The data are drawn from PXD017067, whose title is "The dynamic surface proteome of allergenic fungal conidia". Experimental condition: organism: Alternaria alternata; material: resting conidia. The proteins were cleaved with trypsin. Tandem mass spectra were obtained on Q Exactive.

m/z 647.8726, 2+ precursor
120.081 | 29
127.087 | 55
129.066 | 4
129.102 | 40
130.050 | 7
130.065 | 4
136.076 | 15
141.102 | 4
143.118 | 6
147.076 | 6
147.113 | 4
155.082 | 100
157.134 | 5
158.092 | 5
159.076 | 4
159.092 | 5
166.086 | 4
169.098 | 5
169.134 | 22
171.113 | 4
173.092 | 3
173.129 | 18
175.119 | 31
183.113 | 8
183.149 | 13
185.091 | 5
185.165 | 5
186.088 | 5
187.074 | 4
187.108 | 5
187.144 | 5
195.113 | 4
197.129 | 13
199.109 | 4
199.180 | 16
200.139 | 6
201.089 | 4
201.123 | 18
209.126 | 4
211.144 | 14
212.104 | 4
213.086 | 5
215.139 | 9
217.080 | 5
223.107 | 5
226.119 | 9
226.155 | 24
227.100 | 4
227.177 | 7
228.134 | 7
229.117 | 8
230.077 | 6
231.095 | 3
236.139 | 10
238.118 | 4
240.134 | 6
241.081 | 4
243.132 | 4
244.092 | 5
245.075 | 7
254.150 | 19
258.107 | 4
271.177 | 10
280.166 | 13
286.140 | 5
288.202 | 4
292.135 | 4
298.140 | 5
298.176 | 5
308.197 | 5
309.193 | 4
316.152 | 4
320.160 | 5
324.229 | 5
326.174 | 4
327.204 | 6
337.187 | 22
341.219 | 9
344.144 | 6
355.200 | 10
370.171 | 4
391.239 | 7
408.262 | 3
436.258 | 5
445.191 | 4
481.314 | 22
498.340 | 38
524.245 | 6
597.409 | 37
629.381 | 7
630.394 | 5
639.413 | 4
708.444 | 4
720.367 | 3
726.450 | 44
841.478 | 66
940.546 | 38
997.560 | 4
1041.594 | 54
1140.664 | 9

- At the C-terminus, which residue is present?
  R, arginine.

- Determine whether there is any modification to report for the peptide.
  Modifications to report: none.

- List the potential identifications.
    GPVTVDEVPIIR (near certain)

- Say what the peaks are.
  127.087 is a2; 155.082 is b2; 158.092 is y1-NH3; 169.134 is int. PV-CO; 173.129 is int. VT-CO; 175.119 is y1; 183.113 is int. VT-H2O; 183.149 is int. PI-CO; 197.129 is int. PV; 199.180 is int. II-CO; 201.123 is int. VT; 211.144 is int. PI; 217.080 is int. DE-CO; 226.155 is a3; 227.177 is int. II; 229.117 is int. EV; 236.139 is b3-H2O; 245.075 is int. DE; 254.150 is b3; 271.177 is y2-NH3; 280.166 is int. PVT-H2O; 288.202 is y2; 298.140 is int. TVD-H2O; 298.176 is int. PVT; 316.152 is int. TVD; 324.229 is int. PII; 327.204 is a4; 337.187 is b4-H2O; 344.144 is int. VDE; 355.200 is b4; 436.258 is b5-H2O; 445.191 is int. TVDE; 481.314 is y4-NH3; 498.340 is y4; 597.409 is y5; 708.444 is y6-H2O; 726.450 is y6; 841.478 is y7; 940.546 is y8; 1041.594 is y9; 1140.664 is y10

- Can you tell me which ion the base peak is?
  You are looking at b2 at m/z 155.082, which corresponds to the first 2 residues (GP), charge 1+.